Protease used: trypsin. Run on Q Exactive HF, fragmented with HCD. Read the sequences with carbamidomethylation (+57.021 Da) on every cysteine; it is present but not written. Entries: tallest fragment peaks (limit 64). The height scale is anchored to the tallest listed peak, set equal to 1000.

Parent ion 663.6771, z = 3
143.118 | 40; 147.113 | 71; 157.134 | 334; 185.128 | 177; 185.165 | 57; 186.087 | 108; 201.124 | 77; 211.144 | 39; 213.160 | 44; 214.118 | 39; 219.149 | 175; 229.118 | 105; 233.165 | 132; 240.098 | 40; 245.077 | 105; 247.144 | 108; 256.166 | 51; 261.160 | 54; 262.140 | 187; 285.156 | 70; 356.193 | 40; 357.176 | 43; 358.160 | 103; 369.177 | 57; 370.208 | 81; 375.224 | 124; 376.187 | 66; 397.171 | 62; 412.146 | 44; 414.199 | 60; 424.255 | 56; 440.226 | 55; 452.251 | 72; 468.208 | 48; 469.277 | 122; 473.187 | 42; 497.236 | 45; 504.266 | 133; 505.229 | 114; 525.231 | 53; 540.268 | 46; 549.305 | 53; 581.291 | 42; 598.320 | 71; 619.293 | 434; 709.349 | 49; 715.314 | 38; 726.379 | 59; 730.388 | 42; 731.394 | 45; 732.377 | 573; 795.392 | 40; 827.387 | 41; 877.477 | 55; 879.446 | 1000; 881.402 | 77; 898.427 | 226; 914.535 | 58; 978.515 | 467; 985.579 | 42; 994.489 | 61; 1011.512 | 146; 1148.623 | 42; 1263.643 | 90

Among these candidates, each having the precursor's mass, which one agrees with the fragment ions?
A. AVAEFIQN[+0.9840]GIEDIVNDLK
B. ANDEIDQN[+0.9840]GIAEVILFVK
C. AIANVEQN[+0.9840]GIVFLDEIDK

Option: C; peptide: AIANVEQN[+0.9840]GIVFLDEIDK.

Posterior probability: 98%
Fragment annotation: 147.113 -> y1 +K, 262.140 -> y2 +D, 375.224 -> y3 +I, 504.266 -> y4 +E, 619.293 -> y5 +D, 732.377 -> y6 +L, 879.446 -> y7 +F, 440.226 -> y7++, 978.515 -> y8 +V, 1148.623 -> y10 +GI, 1263.643 -> y11 +N[+0.9840], 185.128 -> b2 +AI, 256.166 -> b3 +A, 370.208 -> b4 +N, 469.277 -> b5 +V, 598.320 -> b6 +E, 726.379 -> b7 +Q, 898.427 -> b9 +N[+0.9840]G, 1011.512 -> b10 +I, 452.251 -> b5-NH3, 581.291 -> b6-NH3, 709.349 -> b7-NH3, 881.402 -> b9-NH3, 994.489 -> b10-NH3, 157.134 -> a2, 185.165 -> int(IV-CO), 186.087 -> int(AN), 201.124 -> int(VE-CO), 213.160 -> int(IV), 214.118 -> int(NV), 219.149 -> int(VF-CO), 229.118 -> int(VE), 233.165 -> int(FL-CO), 245.077 -> int(DE), 247.144 -> int(VF), 261.160 -> int(FL), 285.156 -> int(ANV), 357.176 -> int(VEQ), 358.160 -> int(LDE), 376.187 -> int(FLD), 414.199 -> int(ANVE), 473.187 -> int(DEID), 505.229 -> int(FLDE)